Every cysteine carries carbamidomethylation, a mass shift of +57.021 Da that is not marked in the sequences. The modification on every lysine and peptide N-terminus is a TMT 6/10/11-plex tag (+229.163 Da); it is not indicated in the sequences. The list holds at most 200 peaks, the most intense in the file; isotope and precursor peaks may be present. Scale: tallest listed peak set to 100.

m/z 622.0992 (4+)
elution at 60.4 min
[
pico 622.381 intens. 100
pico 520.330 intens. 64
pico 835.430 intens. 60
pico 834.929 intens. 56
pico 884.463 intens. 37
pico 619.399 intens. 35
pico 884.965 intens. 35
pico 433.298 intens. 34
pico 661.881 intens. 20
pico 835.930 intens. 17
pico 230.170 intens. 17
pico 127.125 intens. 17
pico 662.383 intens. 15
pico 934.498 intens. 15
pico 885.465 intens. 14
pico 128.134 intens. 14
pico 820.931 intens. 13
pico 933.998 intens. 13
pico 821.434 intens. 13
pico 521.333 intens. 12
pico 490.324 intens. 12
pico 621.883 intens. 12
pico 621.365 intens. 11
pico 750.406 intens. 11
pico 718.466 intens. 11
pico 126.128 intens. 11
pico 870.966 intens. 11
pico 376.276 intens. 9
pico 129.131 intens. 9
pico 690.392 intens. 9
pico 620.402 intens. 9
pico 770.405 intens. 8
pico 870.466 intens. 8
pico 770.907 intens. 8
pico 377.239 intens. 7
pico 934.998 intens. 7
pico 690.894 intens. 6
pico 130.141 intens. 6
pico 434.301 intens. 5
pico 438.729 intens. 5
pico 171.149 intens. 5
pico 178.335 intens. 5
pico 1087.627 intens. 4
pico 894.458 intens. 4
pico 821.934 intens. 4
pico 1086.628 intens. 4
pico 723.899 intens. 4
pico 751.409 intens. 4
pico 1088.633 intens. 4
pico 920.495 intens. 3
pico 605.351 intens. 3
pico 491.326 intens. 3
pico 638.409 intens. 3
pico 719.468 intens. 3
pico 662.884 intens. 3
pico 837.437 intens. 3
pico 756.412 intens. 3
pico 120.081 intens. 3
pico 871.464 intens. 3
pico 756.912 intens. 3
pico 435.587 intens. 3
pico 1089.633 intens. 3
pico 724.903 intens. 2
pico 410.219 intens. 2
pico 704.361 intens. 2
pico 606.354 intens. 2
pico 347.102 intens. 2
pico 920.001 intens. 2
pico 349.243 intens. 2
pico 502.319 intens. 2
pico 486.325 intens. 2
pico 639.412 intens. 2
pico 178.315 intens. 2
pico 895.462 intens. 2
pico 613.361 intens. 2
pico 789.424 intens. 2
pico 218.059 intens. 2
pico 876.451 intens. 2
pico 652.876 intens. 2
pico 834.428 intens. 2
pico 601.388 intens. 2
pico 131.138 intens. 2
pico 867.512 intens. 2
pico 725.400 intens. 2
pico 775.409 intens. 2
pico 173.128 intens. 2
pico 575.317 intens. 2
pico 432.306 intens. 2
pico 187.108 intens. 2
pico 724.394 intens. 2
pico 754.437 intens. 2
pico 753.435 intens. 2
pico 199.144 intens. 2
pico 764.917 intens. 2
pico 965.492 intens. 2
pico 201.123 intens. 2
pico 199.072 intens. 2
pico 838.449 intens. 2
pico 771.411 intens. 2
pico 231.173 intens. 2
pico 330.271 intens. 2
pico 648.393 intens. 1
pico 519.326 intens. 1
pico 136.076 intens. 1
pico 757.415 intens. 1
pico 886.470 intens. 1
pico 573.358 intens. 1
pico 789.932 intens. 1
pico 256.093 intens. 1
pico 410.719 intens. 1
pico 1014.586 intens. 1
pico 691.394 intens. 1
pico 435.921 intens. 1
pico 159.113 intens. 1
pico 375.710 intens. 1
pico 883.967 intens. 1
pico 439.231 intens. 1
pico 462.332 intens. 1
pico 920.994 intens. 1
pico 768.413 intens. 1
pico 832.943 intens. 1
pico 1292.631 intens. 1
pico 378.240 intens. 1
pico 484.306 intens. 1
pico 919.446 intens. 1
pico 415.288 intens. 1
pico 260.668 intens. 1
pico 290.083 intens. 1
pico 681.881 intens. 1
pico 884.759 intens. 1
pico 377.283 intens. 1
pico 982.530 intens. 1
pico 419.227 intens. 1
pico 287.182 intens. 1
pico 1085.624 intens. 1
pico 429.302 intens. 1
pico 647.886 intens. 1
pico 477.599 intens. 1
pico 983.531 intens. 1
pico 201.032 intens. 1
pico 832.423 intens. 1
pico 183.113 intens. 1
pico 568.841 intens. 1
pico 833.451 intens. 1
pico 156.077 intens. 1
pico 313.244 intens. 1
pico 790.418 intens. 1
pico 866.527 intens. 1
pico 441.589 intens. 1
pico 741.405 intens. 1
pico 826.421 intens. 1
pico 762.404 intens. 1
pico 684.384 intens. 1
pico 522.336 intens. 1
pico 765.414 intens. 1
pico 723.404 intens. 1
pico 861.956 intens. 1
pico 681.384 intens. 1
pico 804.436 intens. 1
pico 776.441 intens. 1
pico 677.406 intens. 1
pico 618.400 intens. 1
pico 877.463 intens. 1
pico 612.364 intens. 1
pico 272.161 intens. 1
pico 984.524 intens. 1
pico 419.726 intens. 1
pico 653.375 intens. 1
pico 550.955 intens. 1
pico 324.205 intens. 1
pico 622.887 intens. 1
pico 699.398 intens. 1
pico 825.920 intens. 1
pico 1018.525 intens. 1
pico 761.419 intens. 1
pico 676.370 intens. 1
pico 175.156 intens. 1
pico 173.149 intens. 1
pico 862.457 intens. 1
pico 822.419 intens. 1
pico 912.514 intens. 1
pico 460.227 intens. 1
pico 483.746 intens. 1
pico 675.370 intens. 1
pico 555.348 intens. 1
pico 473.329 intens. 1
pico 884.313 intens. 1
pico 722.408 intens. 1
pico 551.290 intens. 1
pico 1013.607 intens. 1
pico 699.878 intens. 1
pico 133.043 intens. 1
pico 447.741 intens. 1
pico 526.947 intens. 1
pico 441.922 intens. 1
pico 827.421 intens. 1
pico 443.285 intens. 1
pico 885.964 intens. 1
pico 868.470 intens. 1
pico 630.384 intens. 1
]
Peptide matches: {"FIMESGAKGCEVVVSGK": "confident, 99%"}
Modified residues: only the fixed ones; Formula: C101[13C]12H188N23[15N]3O31S2; Monoisotopic mass: 2484.3689 Da; Error: -0.5 ppm; Share of listed intensity explained: 67%; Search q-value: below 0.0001; Protein: Small ribosomal subunit protein uS3 (RPS3, P23396); Taxon: Homo sapiens; Measured neutral mass: 2484.368 Da; Stretches of unproven order: M3-E4
Peak identities:
* 520.330 = y(3)
* 835.430 = b(11)^2 M+1
* 834.929 = b(11)^2
* 884.463 = b(12)^2
* 619.399 = y(4)
* 884.965 = b(12)^2 M+1
* 433.298 = y(2)
* 661.881 = b(8)^2
* 835.930 = b(11)^2 M+2
* 230.170 = cleaved tag
* 127.125 = reporter ion
* 662.383 = b(8)^2 M+1
* 934.498 = b(13)^2 M+1
* 885.465 = b(12)^2 M+2
* 128.134 = reporter ion
* 933.998 = b(13)^2
* 521.333 = y(3) M+1
* 490.324 = b(2)
* 750.406 = b(4)
* 718.466 = y(5)
* 126.128 = reporter ion
* 376.276 = y(1)
* 129.131 = reporter ion
* 690.392 = b(9)^2
* 620.402 = y(4) M+1
* 770.405 = b(10)^2
* 770.907 = b(10)^2 M+1
* 377.239 = b(1)
* 934.998 = b(13)^2 M+2
* 690.894 = b(9)^2 M+1
* 130.141 = reporter ion
* 434.301 = y(2) M+1
* 171.149 = int VV-CO
* 894.458 = b(6)
* 751.409 = b(4) M+1
* 491.326 = b(2) M+1
* 719.468 = y(5) M+1
* 662.884 = b(8)^2 M+2
* 837.437 = b(5)
* 120.081 = imm F
* 704.361 = int KGCE
* 347.102 = int GCE
* 349.243 = a(1)
* 502.319 = y(3)-H2O
* 486.325 = int GAK
* 895.462 = b(6) M+1
* 218.059 = int GC
* 876.451 = b(6)-H2O
* 652.876 = b(8)-H2O^2
* 601.388 = y(4)-H2O
* 131.138 = reporter ion
* 575.317 = int KGC
* 187.108 = int VS
* 199.144 = int VV
* 965.492 = b(7)
* 771.411 = b(10)^2 M+2
* 231.173 = cleaved tag M+1
* 573.358 = int SGAK
* 691.394 = b(9)^2 M+2
* 159.113 = int VS-CO
* 462.332 = a(2)
* 378.240 = b(1) M+1
* 415.288 = y(2)-H2O
* 260.668 = y(3)^2
* 290.083 = int CE
* 681.881 = b(9)-NH3^2
* 377.283 = y(1) M+1
* 429.302 = int AK
* 826.421 = b(11)-NH3^2
* 522.336 = y(3) M+2
* 681.384 = b(9)-H2O^2
* 877.463 = b(6)-H2O M+1
* 653.375 = b(8)-H2O^2 M+1
* 825.920 = b(11)-H2O^2
* 722.408 = a(4)
* 133.043 = imm C(cam)
* 885.964 = b(12)^2 M+3

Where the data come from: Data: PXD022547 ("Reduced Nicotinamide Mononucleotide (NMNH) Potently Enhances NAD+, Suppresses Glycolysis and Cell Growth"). This one is from Homo sapiens. Conditions of this sample: material: cultured cells. Proteins were digested with trypsin. Instrument: Orbitrap Fusion Lumos, HCD.